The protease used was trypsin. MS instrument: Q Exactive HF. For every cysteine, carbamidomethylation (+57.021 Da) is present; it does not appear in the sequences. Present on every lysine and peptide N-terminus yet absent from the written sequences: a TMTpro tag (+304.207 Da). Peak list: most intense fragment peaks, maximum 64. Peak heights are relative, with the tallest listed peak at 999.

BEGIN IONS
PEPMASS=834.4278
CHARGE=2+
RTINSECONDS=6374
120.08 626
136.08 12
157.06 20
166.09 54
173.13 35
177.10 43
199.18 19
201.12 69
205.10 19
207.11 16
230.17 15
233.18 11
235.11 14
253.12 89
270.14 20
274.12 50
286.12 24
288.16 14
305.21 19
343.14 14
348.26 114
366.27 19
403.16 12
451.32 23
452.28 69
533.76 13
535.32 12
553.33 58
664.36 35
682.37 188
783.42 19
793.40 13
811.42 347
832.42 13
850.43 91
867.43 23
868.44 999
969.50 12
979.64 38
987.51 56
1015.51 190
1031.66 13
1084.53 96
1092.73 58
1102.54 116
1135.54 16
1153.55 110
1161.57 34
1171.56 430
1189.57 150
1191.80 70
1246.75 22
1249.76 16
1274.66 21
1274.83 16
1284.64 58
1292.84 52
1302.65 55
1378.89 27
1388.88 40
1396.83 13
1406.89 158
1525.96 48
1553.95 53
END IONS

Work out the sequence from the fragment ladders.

Since the precursor at m/z 834.4278 has charge 2+, its neutral mass is 1666.841 Da.

Series: b; read from: N-terminus; start: a proton (1.007):
b1 452.28: +451.27 = F with the terminal +304.21
b2 553.33: +101.05 = T
b3 682.37: +129.04 = E
b4 811.42: +129.05 = E
b5 868.44: +57.02 = G
b6 1015.51: +147.07 = F
b7 1102.54: +87.03 = S
b8 1189.57: +87.03 = S
b9 1302.65: +113.08 = L/I
The last b ion falls 347.19 short of MH+ minus water, which corresponds to a stretch of undetermined residues

Reading, N- to C-terminus: FTEEGFSSL<347.19> (unresolved stretches are given as masses). Leu and Ile weigh the same, so both are written L.

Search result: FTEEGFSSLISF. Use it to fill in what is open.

- ISF: calculated 347.185, observed 347.19
Total: 1666.841 Da calculated, 1666.841 Da from the precursor.

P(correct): 99%
Assigned peaks: 868.44 b5, 120.08 imm. F, 1171.56 b8-H2O, 811.42 b4, 1015.51 b6, 682.37 b3, 1189.57 b8, 1102.54 b7, 1084.53 b7-H2O, 850.43 b5-H2O, 253.12 y2, 201.12 internal-SL, 452.28 b1, 553.33 b2, 1284.64 b9-H2O, 987.51 a6, 1302.65 b9, 166.09 y1, 177.10 internal-GF-CO, 173.13 internal-SL-CO, 664.36 b3-H2O, 1161.57 a8, 1274.66 a9, 270.14 internal-SSL-H2O, 783.42 a4, 305.21 cleaved tag, 205.10 internal-GF, 235.11 y2-H2O, 288.16 internal-SSL, 793.40 b4-H2O, 535.32 b2-H2O